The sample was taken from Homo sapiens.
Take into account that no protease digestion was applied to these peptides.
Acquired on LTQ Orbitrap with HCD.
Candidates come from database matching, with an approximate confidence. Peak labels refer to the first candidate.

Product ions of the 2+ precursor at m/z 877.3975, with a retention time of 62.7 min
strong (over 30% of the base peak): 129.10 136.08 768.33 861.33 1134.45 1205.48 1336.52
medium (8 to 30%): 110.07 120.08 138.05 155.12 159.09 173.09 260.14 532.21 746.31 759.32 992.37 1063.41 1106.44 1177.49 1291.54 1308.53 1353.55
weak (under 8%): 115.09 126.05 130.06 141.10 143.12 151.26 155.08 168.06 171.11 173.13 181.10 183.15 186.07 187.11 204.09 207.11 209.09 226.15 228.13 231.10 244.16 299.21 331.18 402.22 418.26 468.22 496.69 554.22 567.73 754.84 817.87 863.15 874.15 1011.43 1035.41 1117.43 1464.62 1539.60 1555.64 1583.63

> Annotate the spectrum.
136.08: imm. Y, 143.12: internal AV-CO, 155.08: a2, 171.11: internal AV, 260.14: internal MK, 299.21: internal KAV, 331.18: internal AMK, 402.22: internal AAMK, 418.26: y4, 468.22: b4, 496.69: b8^2, 532.21: b9^2, 567.73: b10^2, 746.31: b6, 759.32: b14-H2O^2, 768.33: b14^2, 817.87: b15^2, 861.33: b7, 992.37: b8, 1063.41: b9, 1117.43: b10-NH3, 1134.45: b10, 1177.49: a11, 1205.48: b11, 1308.53: a12, 1336.52: b12, 1464.62: b13

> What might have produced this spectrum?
{"[-17.0265]-QAERYDDMAAAMKAVT": "near certain"}

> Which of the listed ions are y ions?
y4.

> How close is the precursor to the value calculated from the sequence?
By calculation the m/z is 877.3978, which means an error of -0.4 ppm.

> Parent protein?
14-3-3 protein beta/alpha (YWHAB, P31946), residues 17 to 32.

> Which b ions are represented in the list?
b4, b6, b7, b8, b9, b10, b11, b12, b13, b14 and b15.